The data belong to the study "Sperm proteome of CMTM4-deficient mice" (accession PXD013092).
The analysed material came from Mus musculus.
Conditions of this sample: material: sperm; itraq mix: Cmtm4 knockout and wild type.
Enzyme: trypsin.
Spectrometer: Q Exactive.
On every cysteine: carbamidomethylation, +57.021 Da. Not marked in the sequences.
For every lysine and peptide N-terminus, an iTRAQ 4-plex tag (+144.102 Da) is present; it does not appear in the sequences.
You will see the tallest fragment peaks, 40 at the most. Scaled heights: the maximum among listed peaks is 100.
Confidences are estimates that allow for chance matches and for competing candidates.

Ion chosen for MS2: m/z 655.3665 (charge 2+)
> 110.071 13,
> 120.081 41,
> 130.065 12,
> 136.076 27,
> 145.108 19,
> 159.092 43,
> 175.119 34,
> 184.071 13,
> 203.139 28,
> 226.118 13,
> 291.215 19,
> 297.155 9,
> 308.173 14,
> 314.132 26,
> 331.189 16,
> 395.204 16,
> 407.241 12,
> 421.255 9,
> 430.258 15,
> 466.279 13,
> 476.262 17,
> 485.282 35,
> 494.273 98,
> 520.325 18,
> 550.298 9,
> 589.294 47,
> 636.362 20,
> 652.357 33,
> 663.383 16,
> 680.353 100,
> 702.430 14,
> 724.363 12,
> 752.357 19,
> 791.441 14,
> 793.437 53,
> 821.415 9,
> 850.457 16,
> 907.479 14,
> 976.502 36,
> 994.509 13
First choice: YSVWIGGSILA [firm]
Formula: C60[13C]3H96N13[15N]O16 | Bond coverage: 9 of 10 | Measured neutral mass: 1308.718 Da | Peptide ends: one end was not made by the enzyme | Residues whose order the peaks leave open: L10-A11
Explained peaks:
136.08: imm(Y)
145.11: whole tag
159.09: imm(W)
203.14: y2
308.17: b1
395.20: b2
466.28: a3
476.26: b3-H2O
494.27: b3
652.36: a4
680.35: b4
793.44: b5
850.46: b6
907.48: b7
976.50: b8-H2O
994.51: b8